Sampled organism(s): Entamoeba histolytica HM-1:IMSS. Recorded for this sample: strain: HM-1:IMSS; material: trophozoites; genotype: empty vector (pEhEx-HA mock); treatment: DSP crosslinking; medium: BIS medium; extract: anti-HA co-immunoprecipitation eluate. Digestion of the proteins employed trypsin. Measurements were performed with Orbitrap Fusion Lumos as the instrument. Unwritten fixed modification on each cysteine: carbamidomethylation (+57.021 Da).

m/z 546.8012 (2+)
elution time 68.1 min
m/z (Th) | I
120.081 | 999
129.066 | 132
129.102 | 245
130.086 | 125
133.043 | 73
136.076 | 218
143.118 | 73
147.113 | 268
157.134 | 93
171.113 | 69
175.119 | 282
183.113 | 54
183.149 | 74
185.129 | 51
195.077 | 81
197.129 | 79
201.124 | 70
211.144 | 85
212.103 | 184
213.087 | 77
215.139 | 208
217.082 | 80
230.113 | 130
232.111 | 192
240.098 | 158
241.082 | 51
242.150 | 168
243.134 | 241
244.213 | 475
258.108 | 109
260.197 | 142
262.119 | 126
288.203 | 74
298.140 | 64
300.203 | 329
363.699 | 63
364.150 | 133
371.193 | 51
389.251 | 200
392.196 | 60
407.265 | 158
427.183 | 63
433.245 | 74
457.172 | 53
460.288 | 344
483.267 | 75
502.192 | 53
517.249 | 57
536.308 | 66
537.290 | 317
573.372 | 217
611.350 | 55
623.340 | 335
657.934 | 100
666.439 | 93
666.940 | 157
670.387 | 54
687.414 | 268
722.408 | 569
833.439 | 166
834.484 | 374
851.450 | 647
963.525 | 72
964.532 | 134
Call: GAIEVSEFLK
Reliability: very high
Chemical formula: C50H81N11O16 | Monoisotopic mass: 1091.5863 Da | Precursor error: +1.4 ppm | Intensity explained: 40% | Protein match: RNA polymerase II subunit A C-terminal domain phosphatase SSU72 (EHI_027340, C4M1T3) | Location: 158-167 | Organism: Entamoeba histolytica | Neutral mass: 1091.588 Da
Peak identities: 147.113 [y1]; 260.197 [y2]; 407.265 [y3]; 536.308 [y4]; 623.340 [y5]; 722.408 [y6]; 851.450 [y7]; 964.532 [y8]; 129.066 [b2]; 242.150 [b3]; 371.193 [b4]; 129.102 [y1-H2O]; 130.086 [y1-NH3]; 833.439 [y7-H2O]; 364.150 [SEF internal]; 120.081 [immonium F]